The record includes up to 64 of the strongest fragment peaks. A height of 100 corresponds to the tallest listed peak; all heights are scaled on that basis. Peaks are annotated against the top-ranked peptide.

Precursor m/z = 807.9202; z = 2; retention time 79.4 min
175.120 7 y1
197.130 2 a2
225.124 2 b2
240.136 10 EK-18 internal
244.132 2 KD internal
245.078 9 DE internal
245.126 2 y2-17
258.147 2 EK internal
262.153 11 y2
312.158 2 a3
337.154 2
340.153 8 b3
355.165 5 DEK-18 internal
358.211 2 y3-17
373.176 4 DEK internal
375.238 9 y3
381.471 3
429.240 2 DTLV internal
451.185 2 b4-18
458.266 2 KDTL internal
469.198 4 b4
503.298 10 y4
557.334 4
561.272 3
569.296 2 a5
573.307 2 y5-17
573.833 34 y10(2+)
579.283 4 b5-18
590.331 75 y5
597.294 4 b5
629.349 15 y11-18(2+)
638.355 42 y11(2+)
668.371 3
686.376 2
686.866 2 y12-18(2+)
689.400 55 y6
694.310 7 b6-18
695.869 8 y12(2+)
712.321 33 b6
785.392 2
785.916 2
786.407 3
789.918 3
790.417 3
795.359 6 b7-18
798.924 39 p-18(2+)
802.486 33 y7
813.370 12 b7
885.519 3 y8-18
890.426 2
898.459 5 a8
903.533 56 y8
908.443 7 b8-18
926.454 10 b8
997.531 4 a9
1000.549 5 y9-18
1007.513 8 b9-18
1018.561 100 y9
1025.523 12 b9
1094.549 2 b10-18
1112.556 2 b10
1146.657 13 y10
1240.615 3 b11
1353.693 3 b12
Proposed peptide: (pyro)-QLDEKDTLVSQLSR, probability 0.99
PTMs: cyclisation to pyroglutamate on the N-terminus | Molecular formula: C68H115N19O26 | Calculated monoisotopic mass: 1613.8261 Da | Bond coverage: 12 of 13 | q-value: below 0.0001 | Measured neutral mass: 1613.826 Da | Order not fixed by the main ion series: Q1-L2

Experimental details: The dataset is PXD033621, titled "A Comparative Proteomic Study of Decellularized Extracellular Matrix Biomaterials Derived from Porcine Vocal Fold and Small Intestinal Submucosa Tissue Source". Species of origin: Sus scrofa. Proteins were subjected to digestion with trypsin. What were the spectra measured on? Orbitrap Fusion.